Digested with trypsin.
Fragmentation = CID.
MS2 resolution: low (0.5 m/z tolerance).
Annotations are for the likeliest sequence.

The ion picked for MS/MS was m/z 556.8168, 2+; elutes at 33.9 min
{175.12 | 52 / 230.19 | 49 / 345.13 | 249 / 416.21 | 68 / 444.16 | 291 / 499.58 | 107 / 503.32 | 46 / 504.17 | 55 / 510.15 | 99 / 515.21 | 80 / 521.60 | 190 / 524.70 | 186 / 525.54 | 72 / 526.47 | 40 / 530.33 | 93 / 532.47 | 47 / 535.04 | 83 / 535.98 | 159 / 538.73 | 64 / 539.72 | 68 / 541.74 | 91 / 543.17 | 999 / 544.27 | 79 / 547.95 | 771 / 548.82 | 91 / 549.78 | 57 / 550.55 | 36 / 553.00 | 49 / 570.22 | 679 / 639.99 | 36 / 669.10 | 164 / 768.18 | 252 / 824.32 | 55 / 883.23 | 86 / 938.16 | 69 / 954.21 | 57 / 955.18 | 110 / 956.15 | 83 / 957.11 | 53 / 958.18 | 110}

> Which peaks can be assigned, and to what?
| m/z | ion |
|---|---|
| 175.12 | y1 |
| 345.13 | b1 |
| 416.21 | a2 |
| 444.16 | b2 |
| 515.21 | a3 |
| 543.17 | b3 |
| 544.27 | b3 M+1 |
| 547.95 | prec-H2O++ |
| 553.00 | y5-NH3 |
| 570.22 | y5 |
| 669.10 | y6 |
| 768.18 | y7 |
| 824.32 | b6 |

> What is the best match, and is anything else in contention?
(+229.16)-DVVPPSNR
P(correct): 99%

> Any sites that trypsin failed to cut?
The peptide contains none.